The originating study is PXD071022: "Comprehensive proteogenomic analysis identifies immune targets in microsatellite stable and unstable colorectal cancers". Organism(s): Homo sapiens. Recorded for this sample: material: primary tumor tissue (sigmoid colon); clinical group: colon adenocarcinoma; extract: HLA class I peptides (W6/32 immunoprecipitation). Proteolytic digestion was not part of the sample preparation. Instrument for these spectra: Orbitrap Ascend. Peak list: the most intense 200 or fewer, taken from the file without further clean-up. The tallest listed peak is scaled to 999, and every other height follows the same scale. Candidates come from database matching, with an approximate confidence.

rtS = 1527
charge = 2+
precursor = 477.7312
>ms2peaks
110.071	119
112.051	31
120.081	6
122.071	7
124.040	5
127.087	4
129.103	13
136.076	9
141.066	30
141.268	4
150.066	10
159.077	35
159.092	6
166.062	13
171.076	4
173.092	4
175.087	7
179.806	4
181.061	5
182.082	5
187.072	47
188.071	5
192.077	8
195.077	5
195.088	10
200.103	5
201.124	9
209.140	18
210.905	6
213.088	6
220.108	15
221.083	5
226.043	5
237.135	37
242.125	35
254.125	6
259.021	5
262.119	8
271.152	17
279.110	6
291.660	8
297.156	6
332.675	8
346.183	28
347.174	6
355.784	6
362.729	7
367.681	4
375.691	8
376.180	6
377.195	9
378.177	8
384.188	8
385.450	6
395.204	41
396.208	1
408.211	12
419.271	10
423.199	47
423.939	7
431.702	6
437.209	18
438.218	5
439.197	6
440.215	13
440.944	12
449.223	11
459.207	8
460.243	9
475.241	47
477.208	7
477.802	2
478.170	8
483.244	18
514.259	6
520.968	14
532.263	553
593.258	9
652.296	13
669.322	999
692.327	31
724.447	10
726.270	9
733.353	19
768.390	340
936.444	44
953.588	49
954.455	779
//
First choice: GEVHGGRGW, probability 0.99
Modified residues: none; Precursor mass error: +1.1 ppm; Cleavages seen: 6 of 8; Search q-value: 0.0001; From protein: Intersectin-2 (ITSN2, Q9NZM3); Location: 937-945; Species: Homo sapiens; Measured neutral mass: 953.448 Da; Order taken from the database: G6-R7, G8-W9
Fragment ions:
110.071 immonium H
159.077 a2
159.092 immonium W
187.072 b2
195.088 internal HG
209.140 internal VH-CO
237.135 internal VH
262.119 y2
271.152 internal GGR
347.174 b7++
395.204 a4
396.208 a4 isotope
408.211 internal HGGR
423.199 b4
440.215 y8-H2O++
449.223 y8++
475.241 y4
532.263 y5
652.296 y6-NH3
669.322 y6
768.390 y7
954.455 parent